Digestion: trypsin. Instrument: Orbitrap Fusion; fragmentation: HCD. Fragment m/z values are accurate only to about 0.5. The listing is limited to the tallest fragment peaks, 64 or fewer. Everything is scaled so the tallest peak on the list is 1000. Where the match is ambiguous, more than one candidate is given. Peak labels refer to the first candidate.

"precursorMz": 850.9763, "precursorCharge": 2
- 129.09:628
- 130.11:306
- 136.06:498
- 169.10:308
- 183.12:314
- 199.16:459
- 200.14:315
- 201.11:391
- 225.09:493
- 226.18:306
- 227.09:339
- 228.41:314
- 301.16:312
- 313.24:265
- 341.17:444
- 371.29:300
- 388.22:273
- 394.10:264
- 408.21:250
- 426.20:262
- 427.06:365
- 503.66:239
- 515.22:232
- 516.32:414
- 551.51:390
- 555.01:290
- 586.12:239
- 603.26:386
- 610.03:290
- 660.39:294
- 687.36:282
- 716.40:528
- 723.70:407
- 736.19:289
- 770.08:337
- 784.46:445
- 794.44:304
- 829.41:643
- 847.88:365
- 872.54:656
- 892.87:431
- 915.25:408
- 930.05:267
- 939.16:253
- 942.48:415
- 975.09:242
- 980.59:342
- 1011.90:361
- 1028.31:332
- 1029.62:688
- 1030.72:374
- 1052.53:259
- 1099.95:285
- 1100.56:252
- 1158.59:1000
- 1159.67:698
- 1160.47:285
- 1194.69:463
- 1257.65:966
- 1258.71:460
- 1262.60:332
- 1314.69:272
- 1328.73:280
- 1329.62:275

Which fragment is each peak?
* 129.09 = y1-H2O
* 301.16 = y3
* 388.22 = y4
* 426.20 = b5-H2O
* 515.22 = a6 or y10^2
* 516.32 = y5
* 716.40 = y7
* 829.41 = y8
* 872.54 = b9
* 942.48 = y9
* 1029.62 = y10
* 1030.72 = y10+i
* 1158.59 = y11
* 1159.67 = y11+i
* 1257.65 = y12
* 1258.71 = y12+i
* 1328.73 = y13
* 1329.62 = y13+i

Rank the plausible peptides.
GTLTAVESILSLQSGPK
Chance of being right: 98%
Could also be: none found

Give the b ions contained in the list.
b9.

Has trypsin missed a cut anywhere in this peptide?
It has none.